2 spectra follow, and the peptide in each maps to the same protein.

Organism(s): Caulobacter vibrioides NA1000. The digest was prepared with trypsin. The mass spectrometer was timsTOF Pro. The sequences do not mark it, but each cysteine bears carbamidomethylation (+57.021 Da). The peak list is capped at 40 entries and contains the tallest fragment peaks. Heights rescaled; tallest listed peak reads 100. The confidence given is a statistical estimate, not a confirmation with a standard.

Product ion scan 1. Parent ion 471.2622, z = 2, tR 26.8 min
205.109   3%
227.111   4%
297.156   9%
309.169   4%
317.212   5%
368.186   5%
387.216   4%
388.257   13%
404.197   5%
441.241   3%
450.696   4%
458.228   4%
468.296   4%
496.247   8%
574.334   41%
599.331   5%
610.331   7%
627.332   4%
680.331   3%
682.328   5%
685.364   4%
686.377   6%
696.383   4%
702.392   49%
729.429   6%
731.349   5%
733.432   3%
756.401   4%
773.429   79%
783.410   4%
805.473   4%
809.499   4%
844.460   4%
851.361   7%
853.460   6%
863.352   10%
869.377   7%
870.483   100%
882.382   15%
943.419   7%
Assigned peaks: 870.48 y8 | 773.43 y7 | 702.39 y6 | 574.33 y5 | 388.26 y4 | 297.16 int PAQ | 853.46 y8-NH3 | 682.33 b7 | 387.22 y7^2+ | 756.40 y7-NH3 | 685.36 y6-NH3
Top candidate: APAQWAGLK - almost certain

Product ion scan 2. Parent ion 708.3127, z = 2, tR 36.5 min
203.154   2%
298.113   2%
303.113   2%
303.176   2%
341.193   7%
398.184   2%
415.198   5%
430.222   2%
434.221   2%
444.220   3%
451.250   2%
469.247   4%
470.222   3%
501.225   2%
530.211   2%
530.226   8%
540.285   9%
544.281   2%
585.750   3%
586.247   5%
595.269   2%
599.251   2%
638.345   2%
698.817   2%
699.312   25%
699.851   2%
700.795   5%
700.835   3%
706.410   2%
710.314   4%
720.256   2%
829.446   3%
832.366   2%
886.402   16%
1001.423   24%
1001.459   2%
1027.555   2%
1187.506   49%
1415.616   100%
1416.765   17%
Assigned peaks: 1415.62 parent | 1187.51 y9 | 699.31 parent-H2O^2+ | 1001.42 y8 | 886.40 y7 | 540.29 y5 | 530.23 b4 | 341.19 y3 | 415.20 b3 | 469.25 y4 | 585.75 y9-NH3^2+ | 501.23 y8^2+
Top candidate: DLWDWCAQHGK - almost certain

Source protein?
ADP-L-glycero-D-manno-heptose-6-epimerase (hldD, A0A0H3C831).

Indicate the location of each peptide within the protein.
DLWDWCAQHGK (103-113), APAQWAGLK (169-177).

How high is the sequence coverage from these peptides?
Coverage = 20/333 residues = 6%.